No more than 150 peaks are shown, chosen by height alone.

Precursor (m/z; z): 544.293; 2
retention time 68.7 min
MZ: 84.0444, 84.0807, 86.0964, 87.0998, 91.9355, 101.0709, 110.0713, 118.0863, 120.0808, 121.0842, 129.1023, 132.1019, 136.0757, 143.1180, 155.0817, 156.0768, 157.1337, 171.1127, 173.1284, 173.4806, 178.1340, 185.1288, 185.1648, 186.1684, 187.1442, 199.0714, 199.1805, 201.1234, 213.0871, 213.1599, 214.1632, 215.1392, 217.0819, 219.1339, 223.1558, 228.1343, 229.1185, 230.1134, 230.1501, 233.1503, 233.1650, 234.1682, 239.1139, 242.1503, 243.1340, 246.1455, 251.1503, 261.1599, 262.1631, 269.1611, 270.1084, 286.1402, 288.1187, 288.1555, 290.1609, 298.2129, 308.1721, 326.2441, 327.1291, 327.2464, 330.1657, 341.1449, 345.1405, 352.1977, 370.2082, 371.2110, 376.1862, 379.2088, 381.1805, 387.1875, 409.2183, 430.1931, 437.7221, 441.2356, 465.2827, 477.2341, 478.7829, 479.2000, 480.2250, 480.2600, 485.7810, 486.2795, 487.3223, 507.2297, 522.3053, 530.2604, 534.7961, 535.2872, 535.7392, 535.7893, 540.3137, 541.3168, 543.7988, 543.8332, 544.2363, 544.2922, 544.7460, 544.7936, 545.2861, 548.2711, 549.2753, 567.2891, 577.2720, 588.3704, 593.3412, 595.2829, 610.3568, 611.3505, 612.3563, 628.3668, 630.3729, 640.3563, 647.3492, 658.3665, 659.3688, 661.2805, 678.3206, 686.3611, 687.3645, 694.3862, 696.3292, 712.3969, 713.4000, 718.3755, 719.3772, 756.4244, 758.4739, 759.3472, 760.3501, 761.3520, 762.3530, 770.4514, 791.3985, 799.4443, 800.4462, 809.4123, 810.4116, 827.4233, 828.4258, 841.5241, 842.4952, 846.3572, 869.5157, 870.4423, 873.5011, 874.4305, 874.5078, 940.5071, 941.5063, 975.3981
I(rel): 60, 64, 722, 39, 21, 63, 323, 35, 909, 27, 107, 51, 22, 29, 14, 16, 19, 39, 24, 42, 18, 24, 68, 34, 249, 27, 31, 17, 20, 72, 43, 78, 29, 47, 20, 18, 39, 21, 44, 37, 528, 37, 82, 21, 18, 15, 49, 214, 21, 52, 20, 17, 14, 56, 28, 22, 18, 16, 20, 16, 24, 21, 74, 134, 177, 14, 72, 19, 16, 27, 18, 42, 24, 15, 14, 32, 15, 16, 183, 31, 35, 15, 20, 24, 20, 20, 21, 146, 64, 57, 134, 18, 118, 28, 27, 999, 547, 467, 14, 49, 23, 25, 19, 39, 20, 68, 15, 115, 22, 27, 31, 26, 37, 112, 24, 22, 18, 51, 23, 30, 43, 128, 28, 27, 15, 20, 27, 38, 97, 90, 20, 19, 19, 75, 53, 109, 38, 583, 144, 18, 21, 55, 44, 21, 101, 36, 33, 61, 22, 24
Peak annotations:
* 132.1019 = y1 +L
* 233.1503 = y2 +T
* 370.2082 = y3 +H
* 540.3137 = y5 +GI
* 611.3505 = y6 +A
* 712.3969 = y7 +T
* 827.4233 = y8 +D
* 940.5071 = y9 +L
* 261.1599 = b2 +FL
* 376.1862 = b3 +D
* 477.2341 = b4 +T
* 548.2711 = b5 +A
* 718.3755 = b7 +GI
* 215.1392 = y2-H2O
* 352.1977 = y3-H2O
* 465.2827 = y4-H2O
* 522.3053 = y5-H2O
* 593.3412 = y6-H2O
* 694.3862 = y7-H2O
* 809.4123 = y8-H2O
* 530.2604 = b5-H2O
* 233.1650 = a2
* 535.2872 = precursor-H2O^2+
* 544.2922 = precursor^2+
* 143.1180 = int(GI-CO)
* 171.1127 = int(GI)
* 199.0714 = int(DT-H2O)
* 201.1234 = int(LD-CO)
* 217.0819 = int(DT)
* 223.1558 = int(IH-CO)
* 229.1185 = int(LD)
* 230.1134 = int(TAG)
* 239.1139 = int(HT)
* 242.1503 = int(AGI)
* 251.1503 = int(IH)
* 270.1084 = int(DTA-H2O)
* 288.1187 = int(DTA)
* 308.1721 = int(GIH)
* 345.1405 = int(DTAG)
* 379.2088 = int(AGIH)
* 409.2183 = int(GIHT)
* 86.0964 = Imm-L/I
* 110.0713 = Imm-H
* 120.0808 = Imm-F
* 87.0998 = Imm-L/I M+1
* 121.0842 = Imm-F M+1
* 234.1682 = a2 M+1
* 262.1631 = b2 M+1
* 371.2110 = y3 M+1
* 535.7893 = precursor-H2O^2+ M+1
* 541.3168 = y5 M+1
* 544.7936 = precursor^2+ M+1
* 549.2753 = b5 M+1
* 612.3563 = y6 M+1
* 713.4000 = y7 M+1
* 719.3772 = b7 M+1
* 810.4116 = y8-H2O M+1
* 828.4258 = y8 M+1
* 941.5063 = y9 M+1
Candidate sequences:
  FLDTAGIHTL | firm
Theoretical neutral mass: 1086.5710 Da | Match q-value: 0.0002 | Protein match: Sulfate transporter (SLC26A2, P50443) | Residues: 658-667
Probable second peptide in the scan: TLDGLTKIQV/2 at m/z 544.32, with y1 118.0863, y2 246.1455, b3 330.1657, b4 387.1875, y4 487.3223, y5 588.3704, y7 758.4739, b8 842.4952, y8 873.5011

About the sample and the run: The sample under study is from Homo sapiens. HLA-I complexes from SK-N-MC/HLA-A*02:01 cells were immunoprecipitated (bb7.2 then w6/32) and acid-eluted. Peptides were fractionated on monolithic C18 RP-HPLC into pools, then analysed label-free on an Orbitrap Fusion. Recorded for this sample: run type: fraction series; strain: SK-N-MC expressing HLA-A*02:01; material: cells; health: Ewing sarcoma; treatment: interferon gamma; dose: 100 IU/mL; time: 24 h; extract: HLA class I peptides (bb7.2 immunoprecipitation); fraction: 2. These peptides were analyzed without prior protease digestion. Instrument: Orbitrap Fusion; fragmentation: HCD.